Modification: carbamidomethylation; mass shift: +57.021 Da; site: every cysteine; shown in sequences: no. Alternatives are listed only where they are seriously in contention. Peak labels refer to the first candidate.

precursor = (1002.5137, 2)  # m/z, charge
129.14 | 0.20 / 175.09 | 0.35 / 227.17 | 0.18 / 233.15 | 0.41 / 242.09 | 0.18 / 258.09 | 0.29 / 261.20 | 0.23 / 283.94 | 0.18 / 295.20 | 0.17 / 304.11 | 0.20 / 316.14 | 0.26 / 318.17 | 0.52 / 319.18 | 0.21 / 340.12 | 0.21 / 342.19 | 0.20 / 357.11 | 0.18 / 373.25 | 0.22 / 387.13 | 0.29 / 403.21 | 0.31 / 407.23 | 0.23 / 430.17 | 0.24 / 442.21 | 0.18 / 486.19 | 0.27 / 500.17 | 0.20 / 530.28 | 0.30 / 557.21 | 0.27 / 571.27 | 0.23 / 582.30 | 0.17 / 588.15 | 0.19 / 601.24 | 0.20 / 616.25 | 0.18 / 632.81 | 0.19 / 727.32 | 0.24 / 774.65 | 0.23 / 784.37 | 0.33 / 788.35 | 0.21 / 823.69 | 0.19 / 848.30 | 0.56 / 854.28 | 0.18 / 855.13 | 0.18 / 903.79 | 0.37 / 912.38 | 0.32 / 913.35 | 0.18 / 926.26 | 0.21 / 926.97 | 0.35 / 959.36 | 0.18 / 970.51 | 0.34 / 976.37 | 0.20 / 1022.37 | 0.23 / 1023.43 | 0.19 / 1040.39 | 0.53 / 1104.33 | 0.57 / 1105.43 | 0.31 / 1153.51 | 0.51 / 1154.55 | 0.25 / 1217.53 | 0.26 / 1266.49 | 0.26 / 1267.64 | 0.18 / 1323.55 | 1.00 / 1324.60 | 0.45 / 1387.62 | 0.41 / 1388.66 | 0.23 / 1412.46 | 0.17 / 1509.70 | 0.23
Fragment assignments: {"y_1": 175.09, "y_2": 304.11, "y_4": 530.28, "y_7": 848.30, "y_8": 976.37, "y_9": 1104.33, "y_10": 1217.53, "y_12": 1387.62, "b_2": 261.20, "b_3": 318.17, "y_8-NH3": 959.36, "b_5-H2O": 500.17, "a_2": 233.15, "a_4": 403.21, "y_9 13C": 1105.43, "y_12 13C": 1388.66}
ID: FLGLSVGLIQQGM[+15.9949]NPEER
Match probability: 0.99
Modified residues: oxidation on M13
Molecular formula: C87H142N24O28S
Theoretical neutral mass: 2003.0146 Da
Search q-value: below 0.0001
Measured neutral mass: 2003.013 Da
Residues the ladder does not order: F1-L2, L4-V6, G7-L8, G12-N14, P15-E16

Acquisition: Taxon: Trichodesmium erythraeum IMS101. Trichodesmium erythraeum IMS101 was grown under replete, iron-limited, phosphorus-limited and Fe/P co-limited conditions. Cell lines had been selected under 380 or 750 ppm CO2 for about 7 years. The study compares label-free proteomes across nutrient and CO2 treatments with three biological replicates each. The sample: strain: IMS101. Proteins were subjected to digestion with trypsin. Spectra from Orbitrap Fusion. MS2 resolution: low (0.5 m/z tolerance).